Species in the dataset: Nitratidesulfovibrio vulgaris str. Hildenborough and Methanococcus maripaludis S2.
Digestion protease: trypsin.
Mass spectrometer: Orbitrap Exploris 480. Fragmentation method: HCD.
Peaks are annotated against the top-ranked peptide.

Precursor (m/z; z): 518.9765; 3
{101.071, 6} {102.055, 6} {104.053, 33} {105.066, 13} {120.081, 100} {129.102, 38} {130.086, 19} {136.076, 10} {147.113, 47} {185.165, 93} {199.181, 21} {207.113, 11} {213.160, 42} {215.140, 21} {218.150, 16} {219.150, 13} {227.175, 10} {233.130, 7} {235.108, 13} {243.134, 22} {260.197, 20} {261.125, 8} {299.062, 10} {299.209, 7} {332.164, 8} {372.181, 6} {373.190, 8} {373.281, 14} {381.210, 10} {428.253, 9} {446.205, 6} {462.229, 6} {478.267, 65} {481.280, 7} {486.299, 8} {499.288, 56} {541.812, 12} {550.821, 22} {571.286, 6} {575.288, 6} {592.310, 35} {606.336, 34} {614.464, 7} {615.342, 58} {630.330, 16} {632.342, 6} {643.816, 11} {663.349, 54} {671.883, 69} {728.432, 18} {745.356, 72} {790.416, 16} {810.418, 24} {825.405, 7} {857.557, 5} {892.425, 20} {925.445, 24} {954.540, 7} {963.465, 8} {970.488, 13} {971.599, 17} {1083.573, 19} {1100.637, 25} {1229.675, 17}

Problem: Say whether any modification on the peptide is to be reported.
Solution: No, none.

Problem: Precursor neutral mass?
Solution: Neutral mass: 1553.908 Da; formula: (m/z − 1.00728) × 3.

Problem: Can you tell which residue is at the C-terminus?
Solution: K = lysine.

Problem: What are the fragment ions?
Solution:
102.06	E immonium
129.10	y1-H2O
130.09	y1-NH3
147.11	y1
185.17	a2
213.16	b2
260.20	y2
373.28	y3
486.30	y8²⁺
541.81	y9-H2O²⁺
550.82	y9²⁺
606.34	y10-H2O²⁺
614.46	y5
615.34	y10²⁺
671.88	y11²⁺
728.43	y12²⁺
857.56	y7
971.60	y8
1100.64	y9
1229.68	y10

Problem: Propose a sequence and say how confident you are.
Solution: VLIEENNEKILLK [firm]

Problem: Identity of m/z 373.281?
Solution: m/z 373.281: y3, the last 3 residues (LLK), charge 1+.